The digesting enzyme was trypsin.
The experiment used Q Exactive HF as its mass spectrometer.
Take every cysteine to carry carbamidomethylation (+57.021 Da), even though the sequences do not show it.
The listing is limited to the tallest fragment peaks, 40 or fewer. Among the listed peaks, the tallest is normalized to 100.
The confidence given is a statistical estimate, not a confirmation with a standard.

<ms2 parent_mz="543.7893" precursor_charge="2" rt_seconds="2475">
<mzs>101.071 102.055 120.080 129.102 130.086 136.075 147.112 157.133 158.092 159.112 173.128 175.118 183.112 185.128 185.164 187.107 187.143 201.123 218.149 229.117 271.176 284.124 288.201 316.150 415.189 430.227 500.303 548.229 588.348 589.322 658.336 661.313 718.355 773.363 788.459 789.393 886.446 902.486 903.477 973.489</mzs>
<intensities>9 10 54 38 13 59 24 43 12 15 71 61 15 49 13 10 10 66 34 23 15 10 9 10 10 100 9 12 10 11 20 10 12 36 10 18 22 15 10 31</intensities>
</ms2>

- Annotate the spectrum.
  y1+ +K (147.112) | y2+ +A (218.149) | y4+ +PD (430.227) | y6+ +ID (658.336) | y7+ +N(+0.98) (773.363) | y8+ +L (886.446) | b2+ +LS (201.123) | y1-H2O+ (129.102) | y1-NH3+ (130.086) | y3-NH3+ (316.150) | b2-H2O+ (183.112) | a2+ (173.128) | internal LN(+0.98) (229.117) | internal PDA (284.124)

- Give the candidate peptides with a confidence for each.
  LSLN(+0.98)IDPDAK
Match confidence: 99%
Competing matches: n/a